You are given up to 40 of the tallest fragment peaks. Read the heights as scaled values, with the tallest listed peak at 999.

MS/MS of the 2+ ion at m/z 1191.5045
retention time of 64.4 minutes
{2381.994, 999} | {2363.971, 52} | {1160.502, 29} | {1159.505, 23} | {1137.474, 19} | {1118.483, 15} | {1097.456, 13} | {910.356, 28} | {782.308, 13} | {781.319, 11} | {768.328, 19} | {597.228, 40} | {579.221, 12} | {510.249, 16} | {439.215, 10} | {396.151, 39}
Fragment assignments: b3 = 396.15 | y3 = 439.22 | y4 = 510.25 | b5-H2O = 579.22 | b5 = 597.23 | y6 = 768.33 | b7 = 781.32 | b8 = 910.36 | y9-H2O = 1097.46
Assignment: M[Oxidation]TFSNPSELDELM[Oxidation]SEEAYEK, very likely, 90%
PTMs: oxidation on M1 and oxidation on M13
Calculated mass: 2380.9927 Da
Bond coverage: 7 of 19
Observed mass: 2380.994 Da
Order taken from the database: M1-F3, S4-N5, P6-S7, L9-S14, Y18-K20

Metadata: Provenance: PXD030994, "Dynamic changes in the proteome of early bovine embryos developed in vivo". Sample: Bos taurus. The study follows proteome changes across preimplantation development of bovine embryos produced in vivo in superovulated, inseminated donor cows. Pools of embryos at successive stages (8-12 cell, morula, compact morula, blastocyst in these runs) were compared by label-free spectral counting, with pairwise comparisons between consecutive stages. Proteolysis: trypsin. Tandem mass spectra were obtained on timsTOF Pro.